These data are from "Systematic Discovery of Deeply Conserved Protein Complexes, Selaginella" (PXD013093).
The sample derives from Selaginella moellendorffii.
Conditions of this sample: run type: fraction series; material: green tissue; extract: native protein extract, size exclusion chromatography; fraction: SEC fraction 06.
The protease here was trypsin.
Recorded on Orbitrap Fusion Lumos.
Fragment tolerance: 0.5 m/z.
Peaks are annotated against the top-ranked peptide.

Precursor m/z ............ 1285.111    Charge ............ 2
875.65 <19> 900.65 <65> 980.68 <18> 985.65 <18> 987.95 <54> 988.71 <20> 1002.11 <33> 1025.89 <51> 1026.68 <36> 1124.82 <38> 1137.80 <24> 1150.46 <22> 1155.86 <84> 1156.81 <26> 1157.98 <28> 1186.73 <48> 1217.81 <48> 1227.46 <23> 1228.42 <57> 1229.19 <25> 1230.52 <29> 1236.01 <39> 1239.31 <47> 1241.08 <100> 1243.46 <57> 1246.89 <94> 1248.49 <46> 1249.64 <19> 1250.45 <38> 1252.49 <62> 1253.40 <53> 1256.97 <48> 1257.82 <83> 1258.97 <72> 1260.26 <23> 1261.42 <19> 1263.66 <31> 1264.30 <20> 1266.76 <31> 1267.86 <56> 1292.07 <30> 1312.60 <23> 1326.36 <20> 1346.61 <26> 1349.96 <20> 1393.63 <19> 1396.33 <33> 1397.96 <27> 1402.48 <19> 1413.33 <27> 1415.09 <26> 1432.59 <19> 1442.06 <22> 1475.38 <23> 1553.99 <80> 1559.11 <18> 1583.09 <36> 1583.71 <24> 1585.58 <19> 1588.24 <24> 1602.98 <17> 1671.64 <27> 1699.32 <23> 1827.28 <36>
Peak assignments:
900.65	y9
987.95	y10
1137.80	y12-H2O
1155.86	y12
1156.81	y12+i
1228.42	y26^2
1256.97	y13
1397.96	b15-NH3
1415.09	b15
1553.99	y16
1583.09	b17
1827.28	y19
Candidate sequences:
- NTGASSPQATTPEATPASPGATNQQGK (90%)
Elemental formula: C104H169N33O43 | Matched intensity: 24% | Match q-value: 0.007 | Protein match: Uncharacterized protein (SELMODRAFT_442807, D8RWB4) | Observed mass: 2568.207 Da | Residues whose order the peaks leave open: T2-Q8, A9-T11, P12-A14, P16-A17, P19-K27